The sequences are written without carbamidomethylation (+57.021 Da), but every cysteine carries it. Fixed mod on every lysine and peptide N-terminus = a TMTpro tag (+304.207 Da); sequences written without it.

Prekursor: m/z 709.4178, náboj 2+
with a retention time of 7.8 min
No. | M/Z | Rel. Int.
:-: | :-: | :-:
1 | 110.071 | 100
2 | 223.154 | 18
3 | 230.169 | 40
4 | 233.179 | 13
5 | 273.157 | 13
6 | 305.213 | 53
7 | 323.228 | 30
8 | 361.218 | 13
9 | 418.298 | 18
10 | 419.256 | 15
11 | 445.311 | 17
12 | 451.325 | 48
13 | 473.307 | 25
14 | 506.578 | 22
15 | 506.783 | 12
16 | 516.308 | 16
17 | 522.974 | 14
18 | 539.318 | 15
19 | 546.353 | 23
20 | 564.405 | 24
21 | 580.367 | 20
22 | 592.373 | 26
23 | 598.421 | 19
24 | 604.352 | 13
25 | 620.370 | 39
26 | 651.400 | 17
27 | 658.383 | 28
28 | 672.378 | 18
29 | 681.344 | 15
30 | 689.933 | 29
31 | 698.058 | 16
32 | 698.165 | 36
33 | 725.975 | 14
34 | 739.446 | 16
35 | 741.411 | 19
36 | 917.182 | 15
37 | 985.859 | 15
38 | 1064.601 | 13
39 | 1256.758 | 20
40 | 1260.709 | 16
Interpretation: PAFFAEK, very strong, 98%
Elemental formula: C56[13C]14H106N10[15N]4O16
Explained intensity: 21%
Cleavages seen: 5 of 6
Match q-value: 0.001
From protein: Annexin A1 (ANXA1, P04083)
Position in protein: 275-281
Protein's organism: Homo sapiens
Precursor neutral mass: 1416.821 Da
Fragment matches:
y1 451.325
b3 620.370
a3 592.373
b2 473.307
y2 580.367
a2 445.311
y3 651.400

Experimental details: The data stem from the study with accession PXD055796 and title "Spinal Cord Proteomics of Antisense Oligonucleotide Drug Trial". Organism of origin: Homo sapiens. Sample details: run type: fraction series; material: spinal cord tissue; extract: high-pH reversed-phase peptide fraction; fraction: 28. The digesting enzyme was trypsin. The instrument in this experiment was Orbitrap Astral; ions were fragmented by HCD.